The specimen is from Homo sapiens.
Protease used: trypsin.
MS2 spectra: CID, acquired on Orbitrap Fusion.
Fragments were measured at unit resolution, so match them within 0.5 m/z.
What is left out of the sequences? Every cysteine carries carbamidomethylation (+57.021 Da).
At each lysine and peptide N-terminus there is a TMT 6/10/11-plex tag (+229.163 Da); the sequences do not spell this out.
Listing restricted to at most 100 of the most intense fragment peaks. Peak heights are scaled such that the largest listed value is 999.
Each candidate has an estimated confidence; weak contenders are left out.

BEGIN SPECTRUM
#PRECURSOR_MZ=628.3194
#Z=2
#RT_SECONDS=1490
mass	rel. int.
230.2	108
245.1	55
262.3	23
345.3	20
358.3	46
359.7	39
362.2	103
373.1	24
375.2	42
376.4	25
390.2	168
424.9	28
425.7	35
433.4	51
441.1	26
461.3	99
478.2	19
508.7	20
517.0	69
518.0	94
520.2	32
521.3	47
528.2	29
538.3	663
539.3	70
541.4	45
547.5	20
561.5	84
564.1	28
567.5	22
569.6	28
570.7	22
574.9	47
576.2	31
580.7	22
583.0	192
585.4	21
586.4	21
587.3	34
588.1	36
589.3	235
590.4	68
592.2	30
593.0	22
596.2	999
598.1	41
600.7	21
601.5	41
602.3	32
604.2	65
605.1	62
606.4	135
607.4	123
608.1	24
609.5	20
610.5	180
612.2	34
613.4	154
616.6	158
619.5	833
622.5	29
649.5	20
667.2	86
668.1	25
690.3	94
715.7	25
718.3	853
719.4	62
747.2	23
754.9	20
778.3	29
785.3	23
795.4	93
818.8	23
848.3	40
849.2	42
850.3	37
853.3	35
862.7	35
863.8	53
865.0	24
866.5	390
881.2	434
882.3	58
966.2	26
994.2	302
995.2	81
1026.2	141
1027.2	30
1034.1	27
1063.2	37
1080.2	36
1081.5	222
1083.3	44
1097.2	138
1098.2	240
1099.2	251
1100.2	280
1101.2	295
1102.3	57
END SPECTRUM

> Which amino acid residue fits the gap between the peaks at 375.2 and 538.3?
The gap comes to 163.1. The residue that fits is tyrosine (Y), residue mass 163.1.

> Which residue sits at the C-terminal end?
R = arginine.

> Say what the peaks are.
y2-NH3 = 245.1 | a1 = 362.2 | y3 = 375.2 | b1 = 390.2 | b2 = 461.3 | y4-NH3 = 521.3 | y4 = 538.3 | y4 iso1 = 539.3 | b3 = 589.3 | b3 iso1 = 590.4 | prec-H2O^2+ = 619.5 | y5 = 667.2 | y5 iso1 = 668.1 | a4 = 690.3 | b4 = 718.3 | b4 iso1 = 719.4 | y6 = 795.4 | y7 = 866.5 | b5 = 881.2 | b5 iso1 = 882.3 | b7 = 1081.5

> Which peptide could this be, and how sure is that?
{"CAQEYLSR": "very high, 99%"}

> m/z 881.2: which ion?
The peak at m/z 881.2 comes from b5, that is, the first 5 residues (CAQEY), charge 1+.

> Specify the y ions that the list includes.
y3, y4, y5, y6 and y7.

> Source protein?
Transforming acidic coiled-coil-containing protein 2 (TACC2, O95359), residues 2859 to 2866.